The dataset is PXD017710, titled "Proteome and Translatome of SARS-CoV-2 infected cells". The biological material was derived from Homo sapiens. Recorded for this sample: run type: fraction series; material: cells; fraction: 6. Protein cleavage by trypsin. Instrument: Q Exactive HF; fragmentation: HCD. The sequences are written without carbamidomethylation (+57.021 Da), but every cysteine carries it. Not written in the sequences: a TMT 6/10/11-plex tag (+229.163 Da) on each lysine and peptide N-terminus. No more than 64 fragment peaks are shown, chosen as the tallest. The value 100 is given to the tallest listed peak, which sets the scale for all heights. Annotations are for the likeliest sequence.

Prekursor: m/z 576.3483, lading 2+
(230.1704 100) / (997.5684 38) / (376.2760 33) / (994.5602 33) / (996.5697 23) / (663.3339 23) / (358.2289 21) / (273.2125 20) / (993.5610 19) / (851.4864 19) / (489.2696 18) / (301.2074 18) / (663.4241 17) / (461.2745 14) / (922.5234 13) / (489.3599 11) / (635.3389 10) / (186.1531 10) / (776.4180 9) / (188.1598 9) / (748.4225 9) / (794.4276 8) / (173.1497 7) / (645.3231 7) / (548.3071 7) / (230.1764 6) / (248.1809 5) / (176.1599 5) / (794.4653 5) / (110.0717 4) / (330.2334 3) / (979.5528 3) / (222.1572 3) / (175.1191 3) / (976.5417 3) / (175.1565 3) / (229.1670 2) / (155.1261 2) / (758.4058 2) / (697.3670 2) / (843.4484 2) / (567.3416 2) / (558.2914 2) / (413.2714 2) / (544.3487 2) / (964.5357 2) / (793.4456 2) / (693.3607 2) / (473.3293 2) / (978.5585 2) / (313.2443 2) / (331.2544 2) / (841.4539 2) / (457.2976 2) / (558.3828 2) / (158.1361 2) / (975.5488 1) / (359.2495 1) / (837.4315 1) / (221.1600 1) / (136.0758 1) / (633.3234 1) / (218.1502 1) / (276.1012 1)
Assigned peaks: 230.1704 [whole tag], 376.2760 [y1], 663.3339 [b5], 358.2289 [b2], 273.2125 [a1], 851.4864 [y6], 489.2696 [b3], 301.2074 [b1], 663.4241 [y4], 461.2745 [a3], 489.3599 [y2], 635.3389 [a5], 776.4180 [b6], 748.4225 [a6], 645.3231 [b5-H2O], 794.4653 [y5], 330.2334 [a2], 758.4058 [b6-H2O], 567.3416 [parent-H2O(2+)], 558.2914 [b4-H2O], 558.3828 [y3-H2O], 359.2495 [y1-NH3], 276.1012 [int(GMS)]
Interpretation: AGMSSLK [very high, 98%]
Molecular formula: C44[13C]8H92N10[15N]2O14S; Mass error: +3.0 ppm; Share of listed intensity explained: 59%; Bond coverage: 5 of 6; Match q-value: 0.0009; Residues whose order the peaks leave open: none